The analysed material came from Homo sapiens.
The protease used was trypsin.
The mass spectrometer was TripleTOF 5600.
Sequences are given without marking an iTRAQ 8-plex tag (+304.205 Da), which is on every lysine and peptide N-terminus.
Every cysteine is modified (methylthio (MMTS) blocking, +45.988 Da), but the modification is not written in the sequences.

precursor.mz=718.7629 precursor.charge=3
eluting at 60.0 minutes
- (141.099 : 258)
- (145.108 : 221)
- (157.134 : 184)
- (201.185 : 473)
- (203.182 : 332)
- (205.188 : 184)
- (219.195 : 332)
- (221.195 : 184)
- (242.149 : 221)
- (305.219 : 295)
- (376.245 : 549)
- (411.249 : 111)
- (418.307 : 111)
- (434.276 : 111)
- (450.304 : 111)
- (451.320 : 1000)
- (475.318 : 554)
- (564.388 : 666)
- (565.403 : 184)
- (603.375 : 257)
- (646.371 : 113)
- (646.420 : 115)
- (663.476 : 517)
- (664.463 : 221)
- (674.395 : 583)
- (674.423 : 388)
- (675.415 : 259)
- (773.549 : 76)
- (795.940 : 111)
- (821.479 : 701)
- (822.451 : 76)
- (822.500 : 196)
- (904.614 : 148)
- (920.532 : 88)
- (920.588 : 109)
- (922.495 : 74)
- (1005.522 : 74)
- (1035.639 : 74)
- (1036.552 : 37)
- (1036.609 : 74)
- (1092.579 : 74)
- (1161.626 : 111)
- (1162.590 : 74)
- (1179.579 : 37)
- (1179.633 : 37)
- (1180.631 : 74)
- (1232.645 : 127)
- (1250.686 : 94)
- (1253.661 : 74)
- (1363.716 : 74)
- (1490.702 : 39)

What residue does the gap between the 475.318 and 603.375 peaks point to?
That is a gap of 128.057, so it matches glutamine (Q) (residue mass 128.059).

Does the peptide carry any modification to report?
No.

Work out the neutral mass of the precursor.
2153.267 Da; that is (m/z − 1.00728) times 3.

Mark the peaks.
y1: 451.320
y3: 663.476
y5: 904.614
b1: 376.245
b2: 475.318
b3: 603.375
b4: 674.423
b5: 821.479
b6: 920.532
b8: 1092.579
b9: 1179.633
b10: 1250.686
b9-H2O: 1161.626
b9-NH3: 1162.590
b10-H2O: 1232.645
a4: 646.420
IQ internal: 242.149

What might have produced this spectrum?
AVQAFVDGSAIQVLK
Match probability: 99%

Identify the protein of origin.
SPATS2-like protein (SPATS2L, Q9NUQ6), residues 43 to 57.

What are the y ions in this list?
y1, y3 and y5.

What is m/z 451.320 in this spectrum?
m/z 451.320: y1, the last residue (K), charge 1+.

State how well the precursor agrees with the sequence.
The computed m/z is 718.7629; the error is therefore 0.0 ppm.